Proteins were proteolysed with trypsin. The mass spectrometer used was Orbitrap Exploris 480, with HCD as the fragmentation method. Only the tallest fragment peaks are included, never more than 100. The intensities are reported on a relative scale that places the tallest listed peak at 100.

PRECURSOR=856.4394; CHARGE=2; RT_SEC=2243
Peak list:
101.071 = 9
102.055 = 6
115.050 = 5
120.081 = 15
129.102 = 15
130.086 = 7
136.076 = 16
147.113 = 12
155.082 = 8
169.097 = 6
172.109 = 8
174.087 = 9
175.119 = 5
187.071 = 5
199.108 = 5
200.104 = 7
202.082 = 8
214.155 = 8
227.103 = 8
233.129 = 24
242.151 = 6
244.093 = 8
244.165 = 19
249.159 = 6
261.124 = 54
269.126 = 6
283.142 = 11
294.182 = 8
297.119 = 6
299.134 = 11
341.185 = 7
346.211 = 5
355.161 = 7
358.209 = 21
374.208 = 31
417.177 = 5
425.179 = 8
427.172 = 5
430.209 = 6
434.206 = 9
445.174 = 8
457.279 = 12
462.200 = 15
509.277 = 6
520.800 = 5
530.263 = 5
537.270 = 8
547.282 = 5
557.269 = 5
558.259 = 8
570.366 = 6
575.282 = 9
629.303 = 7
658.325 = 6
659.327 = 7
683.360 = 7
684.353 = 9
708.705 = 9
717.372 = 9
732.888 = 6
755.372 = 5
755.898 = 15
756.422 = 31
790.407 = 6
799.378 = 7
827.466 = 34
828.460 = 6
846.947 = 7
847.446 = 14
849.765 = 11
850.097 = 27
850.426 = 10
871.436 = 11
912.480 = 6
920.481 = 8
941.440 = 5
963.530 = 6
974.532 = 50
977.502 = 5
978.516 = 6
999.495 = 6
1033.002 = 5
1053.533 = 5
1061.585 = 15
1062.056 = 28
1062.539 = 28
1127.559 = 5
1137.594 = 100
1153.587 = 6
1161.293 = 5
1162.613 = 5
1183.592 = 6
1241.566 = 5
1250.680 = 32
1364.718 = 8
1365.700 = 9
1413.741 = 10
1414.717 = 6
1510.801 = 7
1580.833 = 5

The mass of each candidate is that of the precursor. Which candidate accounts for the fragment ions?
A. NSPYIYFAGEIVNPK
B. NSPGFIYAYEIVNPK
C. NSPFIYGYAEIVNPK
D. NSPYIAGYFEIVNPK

A - NSPYIYFAGEIVNPK.

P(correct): 99%
Assignments:
147.113 y1
244.165 y2
358.209 y3
457.279 y4
570.366 y5
756.422 y7
827.466 y8
974.532 y9
1137.594 y10
1250.680 y11
1413.741 y12
1510.801 y13
755.898 y13 2+
202.082 b2
299.134 b3
462.200 b4
575.282 b5
129.102 y1-H2O
130.086 y1-NH3
341.185 y3-NH3
790.407 y14-H2O 2+
445.174 b4-NH3
557.269 b5-H2O
558.259 b5-NH3
174.087 a2
434.206 a4
847.446 precursor-H2O 2+
187.071 int GE
233.129 int PY-CO
261.124 int PY
374.208 int PYI
537.270 int PYIY
755.372 int PYIYFA
102.055 imm E
120.081 imm F
136.076 imm Y